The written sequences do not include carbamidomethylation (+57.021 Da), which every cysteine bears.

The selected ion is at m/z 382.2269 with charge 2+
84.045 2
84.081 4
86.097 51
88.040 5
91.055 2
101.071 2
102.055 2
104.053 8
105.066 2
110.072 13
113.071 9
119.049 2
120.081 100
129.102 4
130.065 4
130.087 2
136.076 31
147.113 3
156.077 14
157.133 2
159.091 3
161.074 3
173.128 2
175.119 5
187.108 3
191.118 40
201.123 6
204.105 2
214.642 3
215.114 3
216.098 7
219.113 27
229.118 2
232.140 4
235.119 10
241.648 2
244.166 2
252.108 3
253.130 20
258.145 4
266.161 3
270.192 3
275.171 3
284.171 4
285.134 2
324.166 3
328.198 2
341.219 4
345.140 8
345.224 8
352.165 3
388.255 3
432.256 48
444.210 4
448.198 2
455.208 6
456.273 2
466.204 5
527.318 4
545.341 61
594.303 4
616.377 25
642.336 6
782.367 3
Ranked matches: {"FAISLGR": 0.99}
Formula: C35H58N10O9
Mass error: +0.6 ppm
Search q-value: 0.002
Protein match: Neurexin-4 (NEMVEDRAFT_v1g240263, A7RRW5)
Residues: 120-126
Neutral mass: 762.439 Da
Order not fixed by the main ion series: none
Assignments:
imm(L/I): 86.10
imm(F): 120.08
int. IS-CO: 173.13
y1: 175.12
a2: 191.12
int. IS: 201.12
y2-NH3: 215.11
b2: 219.11
y2: 232.14
int. SLG: 258.15
y3-NH3: 328.20
y3: 345.22
y4: 432.26
y5: 545.34
y6: 616.38

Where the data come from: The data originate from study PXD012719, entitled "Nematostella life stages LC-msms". The material is from Nematostella vectensis. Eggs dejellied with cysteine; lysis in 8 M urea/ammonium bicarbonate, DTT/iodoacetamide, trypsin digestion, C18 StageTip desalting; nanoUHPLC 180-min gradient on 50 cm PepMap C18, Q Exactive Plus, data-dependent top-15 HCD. Proteins were digested with trypsin. The software merged each recognised isotope cluster into one peak at charge 1.